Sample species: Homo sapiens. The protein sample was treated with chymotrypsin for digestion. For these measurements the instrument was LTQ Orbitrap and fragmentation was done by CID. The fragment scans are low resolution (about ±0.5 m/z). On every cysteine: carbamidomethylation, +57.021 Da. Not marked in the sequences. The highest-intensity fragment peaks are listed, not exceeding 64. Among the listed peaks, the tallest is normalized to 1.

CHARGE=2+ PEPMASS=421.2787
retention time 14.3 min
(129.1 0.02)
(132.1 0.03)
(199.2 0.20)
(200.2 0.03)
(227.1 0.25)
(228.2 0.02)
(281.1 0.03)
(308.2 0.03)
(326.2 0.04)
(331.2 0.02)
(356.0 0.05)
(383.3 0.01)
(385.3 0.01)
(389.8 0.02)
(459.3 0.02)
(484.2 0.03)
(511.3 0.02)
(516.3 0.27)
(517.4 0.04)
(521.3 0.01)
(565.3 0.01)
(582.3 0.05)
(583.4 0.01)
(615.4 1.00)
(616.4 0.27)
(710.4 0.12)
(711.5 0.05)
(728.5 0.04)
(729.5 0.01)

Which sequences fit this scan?
  ILVGQAKL: almost certain

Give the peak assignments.
- 132.1: y1
- 199.2: a2
- 227.1: b2
- 308.2: b3-H2O
- 326.2: b3
- 331.2: y3
- 383.3: b4
- 459.3: y4
- 511.3: b5
- 516.3: y5
- 517.4: y5 M+1
- 565.3: b6-NH3
- 582.3: b6
- 583.4: b6 M+1
- 615.4: y6
- 616.4: y6 M+1
- 710.4: b7
- 728.5: y7
- 729.5: y7 M+1

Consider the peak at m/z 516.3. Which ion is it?
The peak at m/z 516.3 is the ion y5, which here means the last 5 residues (GQAKL), charge 1+.

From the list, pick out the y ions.
y1, y3, y4, y5, y6 and y7.

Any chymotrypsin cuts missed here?
1 found, after L2.

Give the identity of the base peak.
m/z 615.4 = y6; the last 6 residues (VGQAKL), charge 1+.